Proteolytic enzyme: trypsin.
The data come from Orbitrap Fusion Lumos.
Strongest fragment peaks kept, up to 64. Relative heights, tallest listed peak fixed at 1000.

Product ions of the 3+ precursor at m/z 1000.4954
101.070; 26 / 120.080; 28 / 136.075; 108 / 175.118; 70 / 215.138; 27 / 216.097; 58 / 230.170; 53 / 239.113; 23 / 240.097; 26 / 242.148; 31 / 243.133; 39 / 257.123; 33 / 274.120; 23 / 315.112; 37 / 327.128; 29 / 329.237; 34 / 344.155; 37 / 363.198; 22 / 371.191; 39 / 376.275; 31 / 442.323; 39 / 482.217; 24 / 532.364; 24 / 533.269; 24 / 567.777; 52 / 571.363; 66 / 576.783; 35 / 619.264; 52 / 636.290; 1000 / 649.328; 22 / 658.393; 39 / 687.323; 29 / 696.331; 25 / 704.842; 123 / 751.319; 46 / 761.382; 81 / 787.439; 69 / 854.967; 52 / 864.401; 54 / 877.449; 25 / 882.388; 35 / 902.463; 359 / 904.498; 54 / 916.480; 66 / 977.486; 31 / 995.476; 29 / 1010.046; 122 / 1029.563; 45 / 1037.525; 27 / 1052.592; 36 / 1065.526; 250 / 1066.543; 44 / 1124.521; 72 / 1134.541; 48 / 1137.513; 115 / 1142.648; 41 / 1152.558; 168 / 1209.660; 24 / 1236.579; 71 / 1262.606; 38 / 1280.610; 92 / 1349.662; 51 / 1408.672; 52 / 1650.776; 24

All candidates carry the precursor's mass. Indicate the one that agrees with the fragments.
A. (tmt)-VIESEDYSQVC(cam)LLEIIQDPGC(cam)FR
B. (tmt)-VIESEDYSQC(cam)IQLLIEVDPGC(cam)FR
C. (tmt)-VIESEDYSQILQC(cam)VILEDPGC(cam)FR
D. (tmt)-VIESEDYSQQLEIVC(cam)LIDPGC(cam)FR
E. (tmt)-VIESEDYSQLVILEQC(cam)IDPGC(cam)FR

The answer is D, (tmt)-VIESEDYSQQLEIVC(cam)LIDPGC(cam)FR. A count of matched b and y ions gives 13 for A, 13 for B, 13 for C, 19 for D and 14 for E.

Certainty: firm
Ions assigned:
immonium Q	101.070
immonium F	120.080
immonium Y	136.075
y1	175.118
internal IE-CO	215.138
internal SQ	216.097
tag ion	230.170
internal QL	242.148
internal IE	243.133
internal QQ	257.123
internal C(cam)L	274.120
internal PGC(cam)	315.112
b1	329.237
internal SQQ	344.155
internal QLE	371.191
b2	442.323
y3	482.217
b3	571.363
y5-NH3	619.264
y5	636.290
b4	658.393
y6	751.319
b5	787.439
y7	864.401
b6	902.463
y8	977.486
a7	1037.525
b7	1065.526
b8-H2O	1134.541
y9	1137.513
b8	1152.558
y10	1236.579
b9-H2O	1262.606
b9	1280.610
y11	1349.662
b10	1408.672